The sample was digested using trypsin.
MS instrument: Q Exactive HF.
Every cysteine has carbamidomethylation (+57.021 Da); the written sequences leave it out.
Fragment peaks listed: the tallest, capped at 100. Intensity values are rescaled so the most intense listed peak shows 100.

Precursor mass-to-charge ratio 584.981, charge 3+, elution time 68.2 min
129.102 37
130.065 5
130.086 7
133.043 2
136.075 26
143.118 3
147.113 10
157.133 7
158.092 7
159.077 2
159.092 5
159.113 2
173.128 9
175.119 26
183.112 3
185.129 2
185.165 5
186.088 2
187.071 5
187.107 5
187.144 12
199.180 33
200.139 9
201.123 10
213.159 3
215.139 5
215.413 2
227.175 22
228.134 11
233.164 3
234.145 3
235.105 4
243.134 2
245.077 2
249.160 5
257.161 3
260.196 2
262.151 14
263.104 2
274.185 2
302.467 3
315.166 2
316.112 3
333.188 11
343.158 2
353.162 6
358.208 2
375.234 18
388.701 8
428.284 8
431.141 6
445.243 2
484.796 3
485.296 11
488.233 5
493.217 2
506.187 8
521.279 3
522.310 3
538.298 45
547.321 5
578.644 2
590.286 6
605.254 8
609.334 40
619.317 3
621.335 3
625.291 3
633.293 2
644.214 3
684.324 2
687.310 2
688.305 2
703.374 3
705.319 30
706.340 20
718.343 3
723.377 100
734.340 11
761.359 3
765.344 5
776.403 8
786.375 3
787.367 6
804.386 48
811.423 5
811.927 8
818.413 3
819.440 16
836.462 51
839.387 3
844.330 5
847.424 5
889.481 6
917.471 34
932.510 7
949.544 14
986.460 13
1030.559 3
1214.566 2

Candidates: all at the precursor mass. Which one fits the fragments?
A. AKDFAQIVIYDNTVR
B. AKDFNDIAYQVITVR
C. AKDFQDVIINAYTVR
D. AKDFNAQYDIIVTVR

Answer: C

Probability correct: 98%
Fragment assignments:
175.119 → y1 +R
274.185 → y2 +V
375.234 → y3 +T
538.298 → y4 +Y
609.334 → y5 +A
723.377 → y6 +N
836.462 → y7 +I
949.544 → y8 +I
200.139 → b2 +AK
315.166 → b3 +D
590.286 → b5 +FQ
705.319 → b6 +D
353.162 → b6++
804.386 → b7 +V
917.471 → b8 +I
1030.559 → b9 +I
158.092 → y1-NH3
257.161 → y2-NH3
358.208 → y3-NH3
819.440 → y7-NH3
932.510 → y8-NH3
183.112 → b2-NH3
687.310 → b6-H2O
786.375 → b7-H2O
787.367 → b7-NH3
889.481 → a8
173.128 → internal TV-CO
185.165 → internal VI-CO
186.088 → internal NA
201.123 → internal TV
213.159 → internal VI
228.134 → internal IN
235.105 → internal AY
263.104 → internal DF
343.158 → internal QDV
506.187 → internal DFQD
136.075 → Y immonium
Probably mixed in: LLDAEDIFVDHPDEK, 3+, precursor 585.95. Ions: y1 147.113, b2 227.175, y4 488.233, y5 625.291, y7 839.387, y8 986.460, y10 1214.566